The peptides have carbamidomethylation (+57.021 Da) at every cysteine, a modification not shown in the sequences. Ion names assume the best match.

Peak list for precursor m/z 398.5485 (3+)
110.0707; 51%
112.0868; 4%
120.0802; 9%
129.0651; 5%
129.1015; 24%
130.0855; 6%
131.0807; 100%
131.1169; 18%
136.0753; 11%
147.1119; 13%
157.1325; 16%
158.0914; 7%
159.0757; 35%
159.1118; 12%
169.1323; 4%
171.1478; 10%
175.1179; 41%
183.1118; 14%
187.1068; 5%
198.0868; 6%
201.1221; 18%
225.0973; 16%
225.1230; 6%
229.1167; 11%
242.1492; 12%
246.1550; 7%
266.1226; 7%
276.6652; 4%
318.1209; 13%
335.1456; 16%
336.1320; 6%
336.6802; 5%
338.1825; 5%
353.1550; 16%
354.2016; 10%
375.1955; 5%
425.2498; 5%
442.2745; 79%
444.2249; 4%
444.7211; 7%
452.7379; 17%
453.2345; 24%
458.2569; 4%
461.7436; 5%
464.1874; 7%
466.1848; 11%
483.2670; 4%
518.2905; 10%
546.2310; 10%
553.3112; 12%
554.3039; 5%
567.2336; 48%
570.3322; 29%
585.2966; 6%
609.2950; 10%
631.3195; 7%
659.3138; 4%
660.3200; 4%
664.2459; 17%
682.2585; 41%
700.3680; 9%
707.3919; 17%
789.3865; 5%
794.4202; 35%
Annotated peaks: 175.1179 (y1+ +R) | 246.1550 (y2+ +A) | 442.2745 (y4+ +PV) | 570.3322 (y5+ +Q) | 707.3919 (y6+ +H) | 354.2016 (y6++) | 794.4202 (y7+ +S) | 461.7436 (y8++ +Q) | 518.2905 (y9++ +L) | 159.0757 (b2+ +SA) | 158.0914 (y1-NH3+) | 425.2498 (y4-NH3+) | 553.3112 (y5-NH3+) | 452.7379 (y8-H2O++) | 453.2345 (y8-NH3++) | 131.0807 (a2+) | 225.0973 (int SH) | 242.1492 (int LQ) | 266.1226 (int HQ) | 335.1456 (int QSH-H2O) | 353.1550 (int QSH) | 110.0707 (H immonium) | 112.0868 (R-NH3 immonium)
First choice: SALQSHQPVAR (0.99)
Formula: C50H84N18O16; Precursor error: -6.4 ppm; Explained intensity: 56%; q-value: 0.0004; Protein match: PHD and RING finger domain-containing protein 1 (PHRF1, Q9P1Y6); Neutral mass: 1192.624 Da

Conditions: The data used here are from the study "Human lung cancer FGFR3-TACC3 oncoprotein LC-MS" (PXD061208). Sample source (organism): Homo sapiens. Recorded for this sample: strain: A549; material: cell lysate immunoprecipitate; genotype: FGFR3 overexpression; extract: anti-FLAG immunoprecipitation. Cleaved with trypsin. Run on Orbitrap Exploris 480, fragmented with HCD.